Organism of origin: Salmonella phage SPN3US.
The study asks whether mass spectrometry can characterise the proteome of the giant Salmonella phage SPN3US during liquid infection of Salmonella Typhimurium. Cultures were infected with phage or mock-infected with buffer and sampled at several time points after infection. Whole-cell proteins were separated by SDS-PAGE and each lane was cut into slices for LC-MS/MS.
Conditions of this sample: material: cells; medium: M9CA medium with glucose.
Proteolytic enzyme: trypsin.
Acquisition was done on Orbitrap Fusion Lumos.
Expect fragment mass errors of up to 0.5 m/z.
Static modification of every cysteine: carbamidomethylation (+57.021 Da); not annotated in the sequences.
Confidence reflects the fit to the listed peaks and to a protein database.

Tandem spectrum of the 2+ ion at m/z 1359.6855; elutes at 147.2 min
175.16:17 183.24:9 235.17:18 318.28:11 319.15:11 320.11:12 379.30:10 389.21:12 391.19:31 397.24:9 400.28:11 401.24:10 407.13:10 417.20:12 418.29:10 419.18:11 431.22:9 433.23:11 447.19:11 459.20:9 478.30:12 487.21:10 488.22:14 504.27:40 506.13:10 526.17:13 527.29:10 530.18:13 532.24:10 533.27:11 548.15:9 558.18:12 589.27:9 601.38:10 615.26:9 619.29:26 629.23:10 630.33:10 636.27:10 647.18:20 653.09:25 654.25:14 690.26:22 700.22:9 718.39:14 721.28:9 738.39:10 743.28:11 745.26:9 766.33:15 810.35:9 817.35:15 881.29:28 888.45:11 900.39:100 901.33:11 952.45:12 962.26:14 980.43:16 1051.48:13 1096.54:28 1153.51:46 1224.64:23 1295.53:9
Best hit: YAVTAM[Oxidation]LDVALNSEAGPVPLADISER
Confidence: firm
Mods: oxidation on M6
Error: -0.6 ppm
Intensity explained: 53%
Bond coverage: 15 of 25
Precursor neutral mass: 2717.356 Da
Identified fragments: {"175.16": "y1", "391.19": "y3", "504.27": "y4", "619.29": "y5", "690.26": "y6", "900.39": "y8", "1096.54": "y10", "1153.51": "y11", "1224.64": "y12", "235.17": "b2", "506.13": "b5", "766.33": "b7", "881.29": "b8", "980.43": "b9", "1051.48": "b10", "487.21": "y4-NH3", "417.20": "b4-H2O", "488.22": "b5-H2O", "407.13": "a4", "478.30": "a5", "738.39": "a7", "952.45": "a9", "901.33": "y8 M+1"}